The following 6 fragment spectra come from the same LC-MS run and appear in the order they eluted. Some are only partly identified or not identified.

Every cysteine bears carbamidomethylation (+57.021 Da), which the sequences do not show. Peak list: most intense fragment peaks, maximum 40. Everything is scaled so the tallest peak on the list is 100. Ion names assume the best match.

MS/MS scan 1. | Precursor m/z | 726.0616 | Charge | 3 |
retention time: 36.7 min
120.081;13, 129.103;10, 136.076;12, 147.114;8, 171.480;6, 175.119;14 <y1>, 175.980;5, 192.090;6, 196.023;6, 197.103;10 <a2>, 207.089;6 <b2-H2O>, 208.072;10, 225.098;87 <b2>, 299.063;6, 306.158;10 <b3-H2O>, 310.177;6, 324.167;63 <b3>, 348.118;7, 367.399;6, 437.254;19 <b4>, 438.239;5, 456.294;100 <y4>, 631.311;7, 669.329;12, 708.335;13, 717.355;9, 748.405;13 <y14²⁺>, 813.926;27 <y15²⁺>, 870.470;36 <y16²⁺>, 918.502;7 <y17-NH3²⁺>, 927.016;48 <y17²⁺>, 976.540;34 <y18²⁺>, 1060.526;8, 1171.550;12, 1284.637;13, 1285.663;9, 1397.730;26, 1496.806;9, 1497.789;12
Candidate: SHVIIMAATNRPNSIDPALR
Confidence: 90%

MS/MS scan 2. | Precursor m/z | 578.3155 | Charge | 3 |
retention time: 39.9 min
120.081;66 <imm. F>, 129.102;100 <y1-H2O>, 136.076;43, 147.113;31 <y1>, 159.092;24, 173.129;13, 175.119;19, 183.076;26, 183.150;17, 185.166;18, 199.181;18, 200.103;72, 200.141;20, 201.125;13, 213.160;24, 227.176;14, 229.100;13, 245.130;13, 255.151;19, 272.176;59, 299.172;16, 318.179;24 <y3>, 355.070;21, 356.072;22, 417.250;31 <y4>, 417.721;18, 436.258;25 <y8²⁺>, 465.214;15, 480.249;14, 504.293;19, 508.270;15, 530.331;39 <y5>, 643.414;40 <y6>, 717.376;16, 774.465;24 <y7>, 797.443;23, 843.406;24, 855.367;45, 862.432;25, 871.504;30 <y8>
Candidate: VKDIEEFPMILVGNK picked at isotope +1
Confidence: 99%

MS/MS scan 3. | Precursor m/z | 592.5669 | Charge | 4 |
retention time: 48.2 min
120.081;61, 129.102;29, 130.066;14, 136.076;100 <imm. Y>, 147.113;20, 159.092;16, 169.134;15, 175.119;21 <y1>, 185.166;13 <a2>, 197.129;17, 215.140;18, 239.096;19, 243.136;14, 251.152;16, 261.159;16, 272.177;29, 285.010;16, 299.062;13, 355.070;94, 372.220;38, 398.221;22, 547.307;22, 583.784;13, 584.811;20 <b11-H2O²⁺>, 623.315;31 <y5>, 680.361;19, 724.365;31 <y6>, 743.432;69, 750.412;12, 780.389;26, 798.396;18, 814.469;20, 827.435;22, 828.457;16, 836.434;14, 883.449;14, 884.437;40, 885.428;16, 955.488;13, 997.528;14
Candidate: VLHEAEGHIVTLETLTGEVYR picked at isotope +1
Confidence: 60%

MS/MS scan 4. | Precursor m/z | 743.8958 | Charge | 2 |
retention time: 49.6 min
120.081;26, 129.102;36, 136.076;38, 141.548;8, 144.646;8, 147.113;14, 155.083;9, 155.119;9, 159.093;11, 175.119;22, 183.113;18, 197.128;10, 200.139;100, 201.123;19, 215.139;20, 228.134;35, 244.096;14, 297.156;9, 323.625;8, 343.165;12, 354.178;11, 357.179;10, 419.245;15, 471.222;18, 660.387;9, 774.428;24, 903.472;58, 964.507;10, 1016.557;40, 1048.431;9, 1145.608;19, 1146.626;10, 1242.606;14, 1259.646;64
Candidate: unknown

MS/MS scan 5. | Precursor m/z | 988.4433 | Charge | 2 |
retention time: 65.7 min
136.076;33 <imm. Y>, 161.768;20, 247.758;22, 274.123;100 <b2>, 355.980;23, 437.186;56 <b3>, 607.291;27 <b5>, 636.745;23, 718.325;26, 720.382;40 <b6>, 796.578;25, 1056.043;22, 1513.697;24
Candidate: LCYVALDFEQEMQTAAS
Confidence: 85%

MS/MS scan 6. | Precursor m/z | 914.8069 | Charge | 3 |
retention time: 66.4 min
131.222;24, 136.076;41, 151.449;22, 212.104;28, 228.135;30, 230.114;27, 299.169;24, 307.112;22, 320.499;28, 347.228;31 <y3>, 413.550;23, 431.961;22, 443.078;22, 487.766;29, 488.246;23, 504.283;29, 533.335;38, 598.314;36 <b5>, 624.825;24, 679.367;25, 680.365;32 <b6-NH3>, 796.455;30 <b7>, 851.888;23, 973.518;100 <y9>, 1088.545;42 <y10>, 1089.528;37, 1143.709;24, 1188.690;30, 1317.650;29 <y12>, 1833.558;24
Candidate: QLIDQVVQTALSETQDPEDVSVTVK
Confidence: 90%

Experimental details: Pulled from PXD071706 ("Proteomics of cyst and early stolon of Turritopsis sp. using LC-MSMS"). Sample details: organism: Turritopsis sp; material: cyst; treatment: mechanical injury. Peptides were produced with trypsin as the protease. Recorded with HCD fragmentation (instrument: LTQ Orbitrap).